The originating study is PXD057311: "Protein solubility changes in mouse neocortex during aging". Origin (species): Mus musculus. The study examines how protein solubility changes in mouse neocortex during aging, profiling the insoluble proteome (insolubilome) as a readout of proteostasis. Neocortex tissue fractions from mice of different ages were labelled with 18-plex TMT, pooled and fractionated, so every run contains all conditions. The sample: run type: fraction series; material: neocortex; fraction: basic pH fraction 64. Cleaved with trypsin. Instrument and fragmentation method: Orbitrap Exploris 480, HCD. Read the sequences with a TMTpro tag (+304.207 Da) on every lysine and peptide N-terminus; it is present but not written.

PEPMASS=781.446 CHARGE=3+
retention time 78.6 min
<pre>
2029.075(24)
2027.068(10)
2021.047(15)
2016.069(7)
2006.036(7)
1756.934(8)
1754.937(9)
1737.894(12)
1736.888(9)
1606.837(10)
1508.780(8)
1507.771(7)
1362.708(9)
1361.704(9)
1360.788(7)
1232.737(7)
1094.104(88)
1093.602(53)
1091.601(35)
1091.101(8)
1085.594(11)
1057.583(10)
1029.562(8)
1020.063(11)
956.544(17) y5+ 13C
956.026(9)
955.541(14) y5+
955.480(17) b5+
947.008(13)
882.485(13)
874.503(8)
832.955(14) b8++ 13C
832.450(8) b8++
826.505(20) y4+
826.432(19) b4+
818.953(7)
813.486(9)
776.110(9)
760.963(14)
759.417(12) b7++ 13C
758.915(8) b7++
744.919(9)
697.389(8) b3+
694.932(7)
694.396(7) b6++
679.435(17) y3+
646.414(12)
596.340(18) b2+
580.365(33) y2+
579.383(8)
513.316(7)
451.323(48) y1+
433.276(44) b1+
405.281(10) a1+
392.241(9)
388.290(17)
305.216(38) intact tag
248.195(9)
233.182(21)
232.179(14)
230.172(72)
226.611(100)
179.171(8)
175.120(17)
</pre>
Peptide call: QYTEEKEFVEK
Posterior probability: 99%
Not ruled out: -
Formula: C88[13C]21H171N17[15N]6O32
Theoretical neutral mass: 2341.2987 Da
Intensity explained: 31%
Cleavages seen: 10 of 10
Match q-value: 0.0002
Protein match: Ral GTPase-activating protein subunit alpha-1 (Ralgapa1, Q6GYP7)
Location: 1727-1737
Organism: Mus musculus
Precursor neutral mass: 2341.316 Da
Order taken from the database: none